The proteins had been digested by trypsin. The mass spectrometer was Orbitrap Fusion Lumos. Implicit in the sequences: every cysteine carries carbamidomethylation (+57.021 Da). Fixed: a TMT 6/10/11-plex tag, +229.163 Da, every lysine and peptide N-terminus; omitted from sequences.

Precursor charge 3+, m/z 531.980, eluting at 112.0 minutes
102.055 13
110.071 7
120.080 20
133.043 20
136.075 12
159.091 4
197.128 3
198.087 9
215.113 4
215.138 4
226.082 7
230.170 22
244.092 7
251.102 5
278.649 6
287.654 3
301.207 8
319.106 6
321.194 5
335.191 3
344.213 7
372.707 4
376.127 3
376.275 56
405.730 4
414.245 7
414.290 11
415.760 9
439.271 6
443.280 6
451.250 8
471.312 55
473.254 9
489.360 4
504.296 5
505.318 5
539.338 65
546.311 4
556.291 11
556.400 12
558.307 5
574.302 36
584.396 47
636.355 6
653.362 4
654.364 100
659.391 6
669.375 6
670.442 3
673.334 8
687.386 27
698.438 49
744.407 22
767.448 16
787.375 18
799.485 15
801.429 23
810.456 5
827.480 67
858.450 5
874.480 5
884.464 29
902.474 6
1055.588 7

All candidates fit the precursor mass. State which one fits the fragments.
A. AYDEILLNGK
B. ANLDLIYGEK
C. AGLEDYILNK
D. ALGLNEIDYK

D, i.e. ALGLNEIDYK. The number of matched b and y ions is 2 for A, 3 for B, 3 for C and 11 for D.

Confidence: very high, 99%
Matched peaks:
ion	m/z
y3	654.364
b6	827.480
y2	539.338
y1	376.275
b3	471.312
b5	698.438
b4	584.396
intact tag	230.170
y4	767.448
a6	799.485
immonium E	102.055
immonium Y	136.075
a4	556.400
b2	414.290
b1	301.207
b8	1055.588
internal-NE	244.092
internal-NE-H2O	226.082
y3-H2O	636.355
b6-NH3	810.456
a5	670.442